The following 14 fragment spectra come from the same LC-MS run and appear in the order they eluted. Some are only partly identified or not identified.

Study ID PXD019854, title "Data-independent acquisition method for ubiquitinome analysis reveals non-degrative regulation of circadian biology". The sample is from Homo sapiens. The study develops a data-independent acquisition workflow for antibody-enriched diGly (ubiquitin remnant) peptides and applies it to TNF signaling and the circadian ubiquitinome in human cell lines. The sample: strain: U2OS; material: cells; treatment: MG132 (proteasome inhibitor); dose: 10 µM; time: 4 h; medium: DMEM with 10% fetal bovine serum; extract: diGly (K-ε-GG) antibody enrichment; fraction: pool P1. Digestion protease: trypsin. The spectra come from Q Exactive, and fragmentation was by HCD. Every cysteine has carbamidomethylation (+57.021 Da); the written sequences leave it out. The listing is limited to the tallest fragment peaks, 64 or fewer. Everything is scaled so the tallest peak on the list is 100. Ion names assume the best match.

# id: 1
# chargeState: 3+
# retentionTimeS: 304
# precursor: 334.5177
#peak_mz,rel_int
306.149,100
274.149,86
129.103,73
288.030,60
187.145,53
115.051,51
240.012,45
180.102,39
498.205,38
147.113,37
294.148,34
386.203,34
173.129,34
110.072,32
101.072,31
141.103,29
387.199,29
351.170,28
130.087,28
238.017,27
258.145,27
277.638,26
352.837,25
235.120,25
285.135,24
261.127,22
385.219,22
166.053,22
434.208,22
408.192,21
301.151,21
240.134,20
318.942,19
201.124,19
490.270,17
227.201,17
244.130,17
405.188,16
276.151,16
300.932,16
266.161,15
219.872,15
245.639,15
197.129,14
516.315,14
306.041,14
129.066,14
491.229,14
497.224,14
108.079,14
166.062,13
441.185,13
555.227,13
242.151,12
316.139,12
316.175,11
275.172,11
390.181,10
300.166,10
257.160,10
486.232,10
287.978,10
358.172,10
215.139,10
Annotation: 147.11 -> y(1) | 275.17 -> y(2) | 516.32 -> y(4) | 358.17 -> b(2) | 486.23 -> b(3) | 129.10 -> y(1)-H2O | 130.09 -> y(1)-NH3 | 257.16 -> y(2)-H2O | 258.15 -> y(2)-NH3 | 385.22 -> y(3)-H2O | 386.20 -> y(3)-NH3 | 101.07 -> immonium Q
Call: K(gg)DQLQQK
P(correct): 90%

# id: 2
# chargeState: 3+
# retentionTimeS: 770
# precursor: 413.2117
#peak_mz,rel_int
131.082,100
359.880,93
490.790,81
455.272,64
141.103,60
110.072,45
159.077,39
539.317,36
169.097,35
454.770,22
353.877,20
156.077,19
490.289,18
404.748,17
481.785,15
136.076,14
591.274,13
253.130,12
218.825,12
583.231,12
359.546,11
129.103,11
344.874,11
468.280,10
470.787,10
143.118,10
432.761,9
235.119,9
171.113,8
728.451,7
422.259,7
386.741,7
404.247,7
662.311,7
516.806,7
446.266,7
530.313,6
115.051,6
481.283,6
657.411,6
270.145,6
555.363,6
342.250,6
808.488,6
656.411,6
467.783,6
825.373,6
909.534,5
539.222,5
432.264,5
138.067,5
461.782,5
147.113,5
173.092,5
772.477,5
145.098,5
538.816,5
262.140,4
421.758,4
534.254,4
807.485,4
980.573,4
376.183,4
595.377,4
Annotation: 147.11 -> y(1) | 262.14 -> y(2) | 376.18 -> y(3) | 534.25 -> y(5) | 591.27 -> y(6) | 662.31 -> y(7) | 825.37 -> y(8) | 171.11 -> b(2) | 129.10 -> y(1)-H2O | 143.12 -> a(2) | 136.08 -> immonium Y
Call: VAK(gg)YAGGTNDK
P(correct): 90%

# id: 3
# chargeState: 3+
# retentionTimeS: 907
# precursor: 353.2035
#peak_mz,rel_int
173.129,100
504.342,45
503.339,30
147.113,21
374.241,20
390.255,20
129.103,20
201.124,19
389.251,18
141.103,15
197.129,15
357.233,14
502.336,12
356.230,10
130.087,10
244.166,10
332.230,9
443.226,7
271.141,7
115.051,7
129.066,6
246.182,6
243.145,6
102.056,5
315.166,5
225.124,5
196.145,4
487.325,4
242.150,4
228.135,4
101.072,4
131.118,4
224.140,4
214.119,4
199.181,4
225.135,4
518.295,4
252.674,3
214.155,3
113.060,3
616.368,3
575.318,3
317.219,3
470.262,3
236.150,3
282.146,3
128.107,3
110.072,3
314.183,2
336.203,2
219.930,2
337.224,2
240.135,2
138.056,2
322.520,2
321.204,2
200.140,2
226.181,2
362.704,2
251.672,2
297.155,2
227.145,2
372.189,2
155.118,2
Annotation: 147.11 -> y(1) | 389.25 -> y(2) | 518.30 -> y(3) | 575.32 -> y(4) | 242.15 -> b(2) | 129.10 -> y(1)-H2O | 130.09 -> y(1)-NH3 | 224.14 -> b(2)-H2O | 225.12 -> b(2)-NH3 | 337.22 -> b(3)-H2O | 101.07 -> a(1) | 214.16 -> a(2) | 102.06 -> immonium E
Call: QILQGEK(gg)K
P(correct): 90%

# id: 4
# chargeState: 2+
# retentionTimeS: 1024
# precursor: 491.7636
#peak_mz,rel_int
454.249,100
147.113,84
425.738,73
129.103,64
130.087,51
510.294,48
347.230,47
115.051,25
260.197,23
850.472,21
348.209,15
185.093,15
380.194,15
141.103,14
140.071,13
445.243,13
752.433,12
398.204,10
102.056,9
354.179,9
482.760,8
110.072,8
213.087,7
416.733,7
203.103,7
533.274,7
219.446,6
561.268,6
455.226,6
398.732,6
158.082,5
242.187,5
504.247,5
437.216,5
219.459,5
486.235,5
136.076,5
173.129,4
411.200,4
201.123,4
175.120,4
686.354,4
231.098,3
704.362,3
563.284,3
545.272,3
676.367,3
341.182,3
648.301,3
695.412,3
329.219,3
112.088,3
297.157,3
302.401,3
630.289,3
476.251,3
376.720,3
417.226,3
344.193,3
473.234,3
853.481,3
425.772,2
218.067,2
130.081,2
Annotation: 147.11 -> y(1) | 260.20 -> y(2) | 347.23 -> y(3) | 510.29 -> y(4) | 752.43 -> y(5) | 376.72 -> y(5)(2+) | 853.48 -> y(6) | 231.10 -> b(2) | 473.23 -> b(3) | 129.10 -> y(1)-H2O | 130.09 -> y(1)-NH3 | 242.19 -> y(2)-H2O | 329.22 -> y(3)-H2O | 213.09 -> b(2)-H2O | 455.23 -> b(3)-H2O | 102.06 -> a(1) | 203.10 -> a(2) | 445.24 -> a(3) | 482.76 -> parent-H2O(2+) | 136.08 -> immonium Y
Call: ETK(gg)YSLK
P(correct): 99%

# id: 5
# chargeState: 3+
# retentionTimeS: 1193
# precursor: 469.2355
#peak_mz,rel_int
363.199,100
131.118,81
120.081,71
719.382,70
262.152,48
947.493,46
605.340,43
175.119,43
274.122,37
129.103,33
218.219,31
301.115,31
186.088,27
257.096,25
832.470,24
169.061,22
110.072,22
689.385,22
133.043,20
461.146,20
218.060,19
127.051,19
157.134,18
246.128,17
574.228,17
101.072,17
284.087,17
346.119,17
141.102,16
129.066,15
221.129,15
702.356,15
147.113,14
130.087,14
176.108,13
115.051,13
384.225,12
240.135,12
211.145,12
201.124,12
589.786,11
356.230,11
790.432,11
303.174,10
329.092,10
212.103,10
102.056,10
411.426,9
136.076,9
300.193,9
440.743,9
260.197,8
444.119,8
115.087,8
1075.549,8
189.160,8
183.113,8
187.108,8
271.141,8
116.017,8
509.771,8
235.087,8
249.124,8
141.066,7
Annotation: 175.12 -> y(1) | 262.15 -> y(2) | 363.20 -> y(3) | 605.34 -> y(4) | 303.17 -> y(4)(2+) | 719.38 -> y(5) | 832.47 -> y(6) | 947.49 -> y(7) | 1075.55 -> y(8) | 274.12 -> b(2) | 574.23 -> b(5) | 702.36 -> y(5)-NH3 | 246.13 -> a(2) | 301.12 -> internal GQD | 346.12 -> internal CGQ | 461.15 -> internal CGQD | 101.07 -> immonium Q | 133.04 -> immonium C(cam)
Call: LCGQDLNK(gg)TSR
P(correct): 99%

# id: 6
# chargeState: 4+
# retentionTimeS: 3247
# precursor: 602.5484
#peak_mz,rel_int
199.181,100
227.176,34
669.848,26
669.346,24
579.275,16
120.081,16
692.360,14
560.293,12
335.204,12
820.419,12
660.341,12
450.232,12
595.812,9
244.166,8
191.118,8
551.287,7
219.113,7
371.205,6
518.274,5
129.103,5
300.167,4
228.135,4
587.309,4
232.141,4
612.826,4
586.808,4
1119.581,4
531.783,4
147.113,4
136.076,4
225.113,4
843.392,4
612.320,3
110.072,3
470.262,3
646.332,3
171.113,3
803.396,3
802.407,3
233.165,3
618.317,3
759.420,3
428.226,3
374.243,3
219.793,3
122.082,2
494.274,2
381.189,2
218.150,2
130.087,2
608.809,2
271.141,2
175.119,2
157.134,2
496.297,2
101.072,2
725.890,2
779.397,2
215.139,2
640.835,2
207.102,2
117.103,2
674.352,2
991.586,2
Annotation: 147.11 -> y(1) | 218.15 -> y(2) | 843.39 -> y(7) | 227.18 -> b(2) | 129.10 -> y(1)-H2O | 130.09 -> y(1)-NH3 | 692.36 -> y(6)-CH4SO | 779.40 -> y(7)-CH4SO | 199.18 -> a(2) | 381.19 -> internal ATAH | 110.07 -> immonium H | 136.08 -> immonium Y
Call: IIATAHIK(gg)CEDPTSYM(ox)EVAK
P(correct): 60%

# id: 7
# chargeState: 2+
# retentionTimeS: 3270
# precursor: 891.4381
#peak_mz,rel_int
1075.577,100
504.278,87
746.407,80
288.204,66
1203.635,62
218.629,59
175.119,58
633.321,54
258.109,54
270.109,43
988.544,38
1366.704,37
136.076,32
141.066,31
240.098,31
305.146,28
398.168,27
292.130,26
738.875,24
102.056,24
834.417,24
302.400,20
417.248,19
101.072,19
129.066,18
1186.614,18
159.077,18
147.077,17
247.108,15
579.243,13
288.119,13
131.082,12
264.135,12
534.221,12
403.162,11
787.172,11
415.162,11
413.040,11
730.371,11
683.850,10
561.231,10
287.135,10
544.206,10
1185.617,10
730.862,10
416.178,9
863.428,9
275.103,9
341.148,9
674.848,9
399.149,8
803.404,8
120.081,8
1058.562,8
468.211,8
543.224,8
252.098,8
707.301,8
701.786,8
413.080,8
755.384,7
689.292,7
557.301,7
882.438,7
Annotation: 175.12 -> y(1) | 288.20 -> y(2) | 417.25 -> y(3) | 504.28 -> y(4) | 633.32 -> y(5) | 746.41 -> y(6) | 988.54 -> y(7) | 1075.58 -> y(8) | 1203.64 -> y(9) | 1366.70 -> y(10) | 683.85 -> y(10)(2+) | 159.08 -> b(2) | 288.12 -> b(3) | 416.18 -> b(4) | 579.24 -> b(5) | 707.30 -> b(6) | 1185.62 -> y(9)-H2O | 1186.61 -> y(9)-NH3 | 674.85 -> y(10)-H2O(2+) | 738.88 -> y(11)-H2O(2+) | 803.40 -> y(12)-H2O(2+) | 141.07 -> b(2)-H2O | 270.11 -> b(3)-H2O | 398.17 -> b(4)-H2O | 399.15 -> b(4)-NH3 | 561.23 -> b(5)-H2O | 689.29 -> b(6)-H2O | 131.08 -> a(2) | 882.44 -> parent-H2O(2+) | 240.10 -> internal EQ-H2O | 258.11 -> internal EQ | 264.14 -> internal QY-CO | 292.13 -> internal QY | 101.07 -> immonium Q | 102.06 -> immonium E | 136.08 -> immonium Y
Call: GTEQYQSK(gg)LESELR
P(correct): 99%

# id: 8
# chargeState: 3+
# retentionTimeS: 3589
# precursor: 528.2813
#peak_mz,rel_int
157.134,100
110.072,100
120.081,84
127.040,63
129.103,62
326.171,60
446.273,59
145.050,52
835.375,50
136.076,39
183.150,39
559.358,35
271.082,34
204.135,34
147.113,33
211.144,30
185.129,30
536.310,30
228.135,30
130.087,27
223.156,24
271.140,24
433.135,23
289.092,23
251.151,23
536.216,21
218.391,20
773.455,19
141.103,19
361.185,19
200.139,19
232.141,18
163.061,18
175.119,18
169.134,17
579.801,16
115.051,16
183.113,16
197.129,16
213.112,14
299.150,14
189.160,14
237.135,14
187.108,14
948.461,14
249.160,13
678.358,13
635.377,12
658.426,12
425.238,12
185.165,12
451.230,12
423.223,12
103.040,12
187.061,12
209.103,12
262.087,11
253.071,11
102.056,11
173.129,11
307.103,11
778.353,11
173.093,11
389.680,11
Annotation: 147.11 -> y(1) | 536.22 -> y(4) | 778.35 -> y(5) | 389.68 -> y(5)(2+) | 835.38 -> y(6) | 948.46 -> y(7) | 579.80 -> y(9)(2+) | 197.13 -> b(2) | 425.24 -> b(4) | 635.38 -> b(6) | 129.10 -> y(1)-H2O | 130.09 -> y(1)-NH3 | 169.13 -> a(2)
Call: VPLDPLIGK(gg)NCDK
P(correct): 90%

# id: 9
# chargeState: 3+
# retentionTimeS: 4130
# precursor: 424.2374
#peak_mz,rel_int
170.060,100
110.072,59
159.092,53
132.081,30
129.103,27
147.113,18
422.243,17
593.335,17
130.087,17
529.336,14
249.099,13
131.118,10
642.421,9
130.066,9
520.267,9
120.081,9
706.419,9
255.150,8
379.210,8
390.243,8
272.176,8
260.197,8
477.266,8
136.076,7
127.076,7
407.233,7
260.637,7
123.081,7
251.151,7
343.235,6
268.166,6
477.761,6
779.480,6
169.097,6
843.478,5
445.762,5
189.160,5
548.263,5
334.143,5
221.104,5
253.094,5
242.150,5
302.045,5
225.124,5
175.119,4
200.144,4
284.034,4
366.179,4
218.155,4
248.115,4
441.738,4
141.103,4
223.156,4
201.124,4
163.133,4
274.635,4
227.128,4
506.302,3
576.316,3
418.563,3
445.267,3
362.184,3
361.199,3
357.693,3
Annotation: 147.11 -> y(1) | 260.20 -> y(2) | 407.23 -> y(3) | 506.30 -> y(4) | 593.34 -> y(5) | 706.42 -> y(6) | 843.48 -> y(7) | 422.24 -> y(7)(2+) | 129.10 -> y(1)-H2O | 130.09 -> y(1)-NH3 | 343.24 -> y(3)-CH4SO | 529.34 -> y(5)-CH4SO | 642.42 -> y(6)-CH4SO | 779.48 -> y(7)-CH4SO | 390.24 -> y(7)-CH4SO(2+) | 477.27 -> y(8)-H2O(2+) | 477.76 -> y(8)-NH3(2+) | 548.26 -> b(4)-NH3 | 274.64 -> b(4)-NH3(2+) | 272.18 -> a(2) | 418.56 -> parent-NH3(3+) | 334.14 -> internal SVM(ox) | 379.21 -> internal LQH | 110.07 -> immonium H | 159.09 -> immonium W
Call: WLQHLSVM(ox)LK
P(correct): 99%

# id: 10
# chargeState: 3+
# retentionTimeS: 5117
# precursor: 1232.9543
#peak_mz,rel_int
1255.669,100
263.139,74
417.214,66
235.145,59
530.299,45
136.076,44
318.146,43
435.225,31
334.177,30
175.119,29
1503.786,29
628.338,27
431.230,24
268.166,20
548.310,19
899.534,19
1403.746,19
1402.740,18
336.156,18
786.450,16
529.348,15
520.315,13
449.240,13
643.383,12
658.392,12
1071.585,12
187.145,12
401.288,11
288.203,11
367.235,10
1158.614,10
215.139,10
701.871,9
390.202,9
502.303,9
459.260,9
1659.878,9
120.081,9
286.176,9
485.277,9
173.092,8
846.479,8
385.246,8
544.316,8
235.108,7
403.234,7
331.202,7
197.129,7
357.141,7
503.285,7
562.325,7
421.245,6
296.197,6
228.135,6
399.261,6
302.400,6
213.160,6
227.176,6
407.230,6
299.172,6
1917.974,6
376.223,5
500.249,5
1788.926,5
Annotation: 175.12 -> y(1) | 288.20 -> y(2) | 401.29 -> y(3) | 529.35 -> y(4) | 658.39 -> y(5) | 786.45 -> y(6) | 899.53 -> y(7) | 1071.59 -> y(9) | 1158.61 -> y(10) | 1255.67 -> y(11) | 628.34 -> y(11)(2+) | 1402.74 -> y(12) | 701.87 -> y(12)(2+) | 1503.79 -> y(13) | 1659.88 -> y(15) | 263.14 -> b(2) | 334.18 -> b(3) | 435.23 -> b(4) | 548.31 -> b(5) | 846.48 -> b(8) | 417.21 -> b(4)-H2O | 530.30 -> b(5)-H2O | 643.38 -> b(6)-H2O | 235.15 -> a(2) | 407.23 -> a(4) | 520.32 -> a(5) | 173.09 -> internal AT | 187.15 -> internal TI-CO | 197.13 -> internal TI-H2O | 215.14 -> internal TI | 227.18 -> internal IL | 228.14 -> internal LN | 235.11 -> internal YA | 268.17 -> internal ATI-H2O | 286.18 -> internal ATI | 299.17 -> internal LNA | 318.15 -> internal YAT-H2O | 336.16 -> internal YAT | 357.14 -> internal PSGD | 399.26 -> internal ATIL | 449.24 -> internal YATI | 500.25 -> internal K(gg)EQ | 120.08 -> immonium F | 136.08 -> immonium Y | 1403.75 -> y(12) isotope
Call: VYATILNAGTNTDGFK(gg)EQGVTFPSGDIQEQLIR
P(correct): 99%

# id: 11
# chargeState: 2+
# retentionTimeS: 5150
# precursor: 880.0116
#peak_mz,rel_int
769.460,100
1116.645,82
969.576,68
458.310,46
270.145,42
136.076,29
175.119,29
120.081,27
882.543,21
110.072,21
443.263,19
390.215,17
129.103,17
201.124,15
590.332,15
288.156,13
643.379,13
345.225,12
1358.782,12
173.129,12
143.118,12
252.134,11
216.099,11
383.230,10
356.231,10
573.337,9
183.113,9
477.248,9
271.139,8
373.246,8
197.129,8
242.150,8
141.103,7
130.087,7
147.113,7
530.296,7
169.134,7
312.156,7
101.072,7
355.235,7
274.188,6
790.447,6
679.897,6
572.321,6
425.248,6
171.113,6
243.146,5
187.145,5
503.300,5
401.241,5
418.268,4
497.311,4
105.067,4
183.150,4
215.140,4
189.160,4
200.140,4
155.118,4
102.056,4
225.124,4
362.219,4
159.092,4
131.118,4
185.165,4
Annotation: 175.12 -> y(1) | 274.19 -> y(2) | 345.23 -> y(3) | 458.31 -> y(4) | 573.34 -> y(5) | 769.46 -> y(7) | 882.54 -> y(8) | 969.58 -> y(9) | 1116.65 -> y(10) | 1358.78 -> y(11) | 679.90 -> y(11)(2+) | 201.12 -> b(2) | 288.16 -> b(3) | 401.24 -> b(4) | 643.38 -> b(5) | 790.45 -> b(6) | 183.11 -> b(2)-H2O | 270.15 -> b(3)-H2O | 383.23 -> b(4)-H2O | 173.13 -> a(2) | 373.25 -> a(4) | 143.12 -> internal AV-CO | 169.13 -> internal PV-CO | 171.11 -> internal AV | 197.13 -> internal PV | 312.16 -> internal PVD | 356.23 -> internal LK(gg) | 362.22 -> internal K(gg)F-CO | 390.22 -> internal K(gg)F | 425.25 -> internal SLK(gg)-H2O | 443.26 -> internal SLK(gg) | 477.25 -> internal K(gg)FS | 503.30 -> internal LK(gg)F | 530.30 -> internal SSLK(gg) | 590.33 -> internal SLK(gg)F | 120.08 -> immonium F
Call: LSSLK(gg)FSLPVDLAVR
P(correct): 99%

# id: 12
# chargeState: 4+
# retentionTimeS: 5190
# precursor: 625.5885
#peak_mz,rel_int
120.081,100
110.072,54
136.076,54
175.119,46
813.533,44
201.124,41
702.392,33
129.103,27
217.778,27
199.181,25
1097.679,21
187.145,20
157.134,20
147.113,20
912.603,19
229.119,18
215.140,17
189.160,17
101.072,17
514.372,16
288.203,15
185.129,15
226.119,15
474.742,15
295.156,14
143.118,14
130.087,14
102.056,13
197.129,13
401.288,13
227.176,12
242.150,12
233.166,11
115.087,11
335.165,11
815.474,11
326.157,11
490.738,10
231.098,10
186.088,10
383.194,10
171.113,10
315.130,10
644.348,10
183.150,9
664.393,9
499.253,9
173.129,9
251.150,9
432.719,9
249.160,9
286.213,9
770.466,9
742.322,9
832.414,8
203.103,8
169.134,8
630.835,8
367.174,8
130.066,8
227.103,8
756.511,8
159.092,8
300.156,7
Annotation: 175.12 -> y(1) | 288.20 -> y(2) | 401.29 -> y(3) | 514.37 -> y(4) | 756.51 -> y(5) | 813.53 -> y(6) | 912.60 -> y(7) | 1097.68 -> y(9) | 664.39 -> y(11)(2+) | 185.13 -> b(2) | 499.25 -> b(5) | 742.32 -> b(7)-H2O | 157.13 -> a(2) | 300.16 -> internal LAD | 315.13 -> internal AEN | 101.07 -> immonium Q | 102.06 -> immonium E
Call: LAENACTLADLTEGQVGK(gg)LLIR
P(correct): 99%

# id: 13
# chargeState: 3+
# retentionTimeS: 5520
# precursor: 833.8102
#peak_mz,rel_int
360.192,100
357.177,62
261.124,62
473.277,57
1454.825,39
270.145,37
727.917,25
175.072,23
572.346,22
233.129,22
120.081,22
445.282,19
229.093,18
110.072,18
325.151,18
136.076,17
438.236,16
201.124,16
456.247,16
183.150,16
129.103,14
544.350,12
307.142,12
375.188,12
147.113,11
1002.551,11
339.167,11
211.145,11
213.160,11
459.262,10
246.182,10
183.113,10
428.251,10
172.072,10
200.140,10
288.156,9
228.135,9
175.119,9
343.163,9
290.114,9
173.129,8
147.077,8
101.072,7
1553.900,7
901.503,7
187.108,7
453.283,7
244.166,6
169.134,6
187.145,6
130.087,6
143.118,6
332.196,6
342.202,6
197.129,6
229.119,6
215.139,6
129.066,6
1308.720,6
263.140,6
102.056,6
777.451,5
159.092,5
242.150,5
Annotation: 147.11 -> y(1) | 246.18 -> y(2) | 901.50 -> y(8) | 1002.55 -> y(9) | 1454.83 -> y(12) | 727.92 -> y(12)(2+) | 1553.90 -> y(13) | 777.45 -> y(13)(2+) | 175.07 -> b(2) | 288.16 -> b(3) | 375.19 -> b(4) | 129.10 -> y(1)-H2O | 130.09 -> y(1)-NH3 | 270.15 -> b(3)-H2O | 357.18 -> b(4)-H2O | 456.25 -> b(5)-H2O | 147.08 -> a(2) | 360.19 -> internal VPY | 453.28 -> internal PLK(gg) | 459.26 -> internal VPYV | 473.28 -> internal PYVI | 572.35 -> internal PYVIV | 101.07 -> immonium Q | 102.06 -> immonium E | 136.08 -> immonium Y
Call: SSLSVPYVIVPLK(gg)TGLQEVEVK
P(correct): 90%

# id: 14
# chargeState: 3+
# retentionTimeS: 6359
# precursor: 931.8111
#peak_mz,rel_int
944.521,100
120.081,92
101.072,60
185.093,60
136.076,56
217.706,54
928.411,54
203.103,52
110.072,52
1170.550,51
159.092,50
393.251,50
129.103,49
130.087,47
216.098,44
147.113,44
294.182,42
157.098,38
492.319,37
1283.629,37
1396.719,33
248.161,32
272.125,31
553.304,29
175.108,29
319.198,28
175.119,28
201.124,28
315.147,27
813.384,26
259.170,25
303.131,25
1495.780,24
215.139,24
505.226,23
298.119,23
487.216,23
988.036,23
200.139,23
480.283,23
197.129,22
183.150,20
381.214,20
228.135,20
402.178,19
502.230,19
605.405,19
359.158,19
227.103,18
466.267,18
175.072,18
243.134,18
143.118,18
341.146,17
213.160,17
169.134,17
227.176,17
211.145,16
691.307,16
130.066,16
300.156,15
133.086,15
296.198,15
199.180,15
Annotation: 147.11 -> y(1) | 248.16 -> y(2) | 319.20 -> y(3) | 466.27 -> y(4) | 553.30 -> y(5) | 813.38 -> y(7) | 928.41 -> y(8) | 1170.55 -> y(9) | 1283.63 -> y(10) | 1396.72 -> y(11) | 1495.78 -> y(12) | 944.52 -> y(16)(2+) | 988.04 -> y(17)(2+) | 203.10 -> b(2) | 505.23 -> b(5) | 691.31 -> b(6) | 129.10 -> y(1)-H2O | 130.09 -> y(1)-NH3 | 185.09 -> b(2)-H2O | 272.13 -> b(3)-H2O | 359.16 -> b(4)-H2O | 487.22 -> b(5)-H2O | 175.11 -> a(2) | 169.13 -> internal PV-CO | 175.07 -> internal SS | 197.13 -> internal PV | 199.18 -> internal IL-CO | 213.16 -> internal VI | 216.10 -> internal SQ | 227.18 -> internal IL | 294.18 -> internal PPV | 296.20 -> internal PVV | 303.13 -> internal SSQ | 315.15 -> internal QW | 381.21 -> internal SPPV | 393.25 -> internal PPVV | 402.18 -> internal SQW | 492.32 -> internal PPVVV | 605.41 -> internal PPVVVI | 101.07 -> immonium Q | 120.08 -> immonium F | 159.09 -> immonium W
Call: TTSSQWQSPPVVVILK(gg)DMESFATK
P(correct): 99%